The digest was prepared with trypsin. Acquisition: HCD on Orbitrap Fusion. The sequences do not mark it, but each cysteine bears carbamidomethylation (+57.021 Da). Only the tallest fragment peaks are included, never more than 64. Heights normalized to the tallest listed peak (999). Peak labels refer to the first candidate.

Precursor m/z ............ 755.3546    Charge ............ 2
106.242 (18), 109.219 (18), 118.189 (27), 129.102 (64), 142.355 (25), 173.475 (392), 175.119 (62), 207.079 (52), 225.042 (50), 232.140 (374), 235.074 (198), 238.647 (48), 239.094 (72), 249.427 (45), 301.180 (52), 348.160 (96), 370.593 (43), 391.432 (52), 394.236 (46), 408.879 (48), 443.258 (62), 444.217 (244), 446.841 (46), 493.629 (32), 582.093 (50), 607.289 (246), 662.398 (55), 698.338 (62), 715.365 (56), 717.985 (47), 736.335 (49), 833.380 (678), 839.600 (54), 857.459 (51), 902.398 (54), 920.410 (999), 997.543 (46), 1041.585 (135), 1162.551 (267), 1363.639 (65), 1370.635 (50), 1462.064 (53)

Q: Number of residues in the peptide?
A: 12 residues in total.

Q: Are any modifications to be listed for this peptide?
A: Yes. Modification(s): oxidation on M1 and a diglycine remnant of ubiquitin on K4.

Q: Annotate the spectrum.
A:
y1 175.119
y2 232.140
y4 444.217
y5 607.289
y6 736.335
y7 833.380
y8 920.410
y9 1162.551
b2 235.074
b3 348.160
y8-H2O 902.398
a2 207.079
internal SLK(+114.04) 443.258

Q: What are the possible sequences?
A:
- M(+15.99)SLK(+114.04)SPEYPDGR, probability 99%

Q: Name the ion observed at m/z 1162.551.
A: m/z 1162.551 represents y9, namely the last 9 residues (KSPEYPDGR), charge 1+.